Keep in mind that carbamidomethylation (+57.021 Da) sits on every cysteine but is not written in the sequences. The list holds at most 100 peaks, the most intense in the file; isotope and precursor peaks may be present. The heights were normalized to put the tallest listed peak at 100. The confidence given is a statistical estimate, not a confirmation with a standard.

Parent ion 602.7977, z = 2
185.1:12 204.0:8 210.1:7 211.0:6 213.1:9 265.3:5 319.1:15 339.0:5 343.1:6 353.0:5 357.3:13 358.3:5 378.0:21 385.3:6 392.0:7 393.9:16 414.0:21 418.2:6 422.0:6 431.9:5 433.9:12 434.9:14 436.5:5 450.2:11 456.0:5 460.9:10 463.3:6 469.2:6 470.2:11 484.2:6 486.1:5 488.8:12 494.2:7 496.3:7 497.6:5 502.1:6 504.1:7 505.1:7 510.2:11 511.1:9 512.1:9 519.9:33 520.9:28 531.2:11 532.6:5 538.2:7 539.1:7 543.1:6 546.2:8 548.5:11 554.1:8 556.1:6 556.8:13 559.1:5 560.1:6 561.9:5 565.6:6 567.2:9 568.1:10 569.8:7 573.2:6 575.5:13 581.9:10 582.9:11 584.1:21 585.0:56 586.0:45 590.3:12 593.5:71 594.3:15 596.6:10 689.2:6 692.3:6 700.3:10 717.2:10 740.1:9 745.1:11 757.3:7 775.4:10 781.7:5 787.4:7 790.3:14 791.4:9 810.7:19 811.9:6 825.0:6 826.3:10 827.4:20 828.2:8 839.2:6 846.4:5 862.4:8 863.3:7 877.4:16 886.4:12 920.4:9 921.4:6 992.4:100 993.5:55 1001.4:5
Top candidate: IVDCGELVDGK
Confidence in the match: 0.99
Monoisotopic mass: 1203.5805 Da; Error: +0.3 ppm; Share of listed intensity explained: 29%; Bonds covered: 7 of 10; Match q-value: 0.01; Observed mass: 1203.581 Da; Order taken from the database: I1-V2, G5-E6, G10-K11
Fragment annotation: y2 (204.0) | y3 (319.1) | y4 (418.2) | y5 (531.2) | y7 (717.2) | y8 (877.4) | y9 (992.4) | b2 (213.1) | b7 (787.4) | b8 (886.4) | b9 (1001.4) | b4-H2O (470.2) | a2 (185.1) | precursor-H2O^2 (593.5) | y9 M+1 (993.5)

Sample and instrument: Proteins were proteolysed with trypsin. Fragmentation was done with CID. Low-resolution MS/MS; allow 0.5 m/z on fragment masses.